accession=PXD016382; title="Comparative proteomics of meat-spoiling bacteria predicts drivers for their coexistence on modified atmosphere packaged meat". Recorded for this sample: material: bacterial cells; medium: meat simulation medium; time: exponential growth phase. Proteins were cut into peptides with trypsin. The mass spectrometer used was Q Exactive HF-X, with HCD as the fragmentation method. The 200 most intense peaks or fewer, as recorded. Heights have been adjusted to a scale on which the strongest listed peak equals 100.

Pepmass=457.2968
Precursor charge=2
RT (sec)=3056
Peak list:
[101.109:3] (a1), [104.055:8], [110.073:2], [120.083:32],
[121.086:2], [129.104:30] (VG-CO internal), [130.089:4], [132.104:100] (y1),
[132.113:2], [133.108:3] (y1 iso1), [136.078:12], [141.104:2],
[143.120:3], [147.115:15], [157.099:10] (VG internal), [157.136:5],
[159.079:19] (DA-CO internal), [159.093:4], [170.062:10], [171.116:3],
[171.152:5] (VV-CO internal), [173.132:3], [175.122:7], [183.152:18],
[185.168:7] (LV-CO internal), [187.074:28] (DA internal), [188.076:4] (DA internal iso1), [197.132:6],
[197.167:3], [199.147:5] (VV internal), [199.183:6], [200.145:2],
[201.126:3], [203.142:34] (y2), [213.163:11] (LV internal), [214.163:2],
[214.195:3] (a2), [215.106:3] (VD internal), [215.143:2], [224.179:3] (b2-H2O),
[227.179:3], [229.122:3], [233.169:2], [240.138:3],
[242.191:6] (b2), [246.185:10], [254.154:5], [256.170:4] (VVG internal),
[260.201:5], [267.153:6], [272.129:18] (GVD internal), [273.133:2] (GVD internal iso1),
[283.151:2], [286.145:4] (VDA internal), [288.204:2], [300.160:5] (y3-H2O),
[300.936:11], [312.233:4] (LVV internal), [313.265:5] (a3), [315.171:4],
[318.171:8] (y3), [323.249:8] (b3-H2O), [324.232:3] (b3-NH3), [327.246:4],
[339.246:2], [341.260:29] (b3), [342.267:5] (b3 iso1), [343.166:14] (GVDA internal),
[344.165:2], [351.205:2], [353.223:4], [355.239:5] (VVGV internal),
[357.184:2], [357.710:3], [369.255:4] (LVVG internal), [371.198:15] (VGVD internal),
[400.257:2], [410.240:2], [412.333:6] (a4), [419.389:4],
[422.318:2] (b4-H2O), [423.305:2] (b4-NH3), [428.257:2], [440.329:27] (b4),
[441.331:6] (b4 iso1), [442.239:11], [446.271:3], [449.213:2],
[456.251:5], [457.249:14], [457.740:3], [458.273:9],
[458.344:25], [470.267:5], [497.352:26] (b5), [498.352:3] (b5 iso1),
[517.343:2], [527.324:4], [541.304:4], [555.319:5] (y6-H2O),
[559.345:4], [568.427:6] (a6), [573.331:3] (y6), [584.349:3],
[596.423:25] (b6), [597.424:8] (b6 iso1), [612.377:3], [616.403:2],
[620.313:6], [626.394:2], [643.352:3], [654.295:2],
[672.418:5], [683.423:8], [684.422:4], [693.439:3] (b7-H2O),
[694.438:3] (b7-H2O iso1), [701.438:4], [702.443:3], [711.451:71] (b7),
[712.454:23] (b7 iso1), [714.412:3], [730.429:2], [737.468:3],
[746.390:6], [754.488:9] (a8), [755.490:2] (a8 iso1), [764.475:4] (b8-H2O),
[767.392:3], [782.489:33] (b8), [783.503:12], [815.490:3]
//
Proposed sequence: KLVVGVDAL (high, 99%)
Precursor mass error: +16.0 ppm
Explained intensity: 62%
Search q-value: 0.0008
Measured neutral mass: 912.579 Da
Residues whose order the peaks leave open: K1-L2